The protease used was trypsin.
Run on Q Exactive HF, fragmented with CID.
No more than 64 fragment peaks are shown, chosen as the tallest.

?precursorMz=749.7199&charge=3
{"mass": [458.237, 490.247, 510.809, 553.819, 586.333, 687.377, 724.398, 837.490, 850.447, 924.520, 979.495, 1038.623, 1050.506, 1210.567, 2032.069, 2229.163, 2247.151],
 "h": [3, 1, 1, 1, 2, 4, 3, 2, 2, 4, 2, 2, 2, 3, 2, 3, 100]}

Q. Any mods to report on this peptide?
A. Yes, this peptide has cyclisation to pyroglutamate on the N-terminus and carbamidomethylation on C10.

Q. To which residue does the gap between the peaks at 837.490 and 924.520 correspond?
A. Gap 87.030: serine (S), residue mass 87.032.

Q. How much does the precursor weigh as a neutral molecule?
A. Using (m/z − 1.00728) × 3, the mass is 2246.138 Da.

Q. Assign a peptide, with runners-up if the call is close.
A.
- [-17.0265]-QRLETILSLC[+57.0215]AEYTKPEGR [99%]

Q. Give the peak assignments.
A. y4 at 458.237; y8 2+ at 490.247; y5 at 586.333; y6 at 687.377; b6 at 724.398; b7 at 837.490; y7 at 850.447; b8 at 924.520; y8 at 979.495; y9 at 1050.506; y10 at 1210.567; p at 2247.151

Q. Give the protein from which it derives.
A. Pleckstrin homology-like domain family B member 2 (Phldb2, Q8K1N2), residues 444 to 462.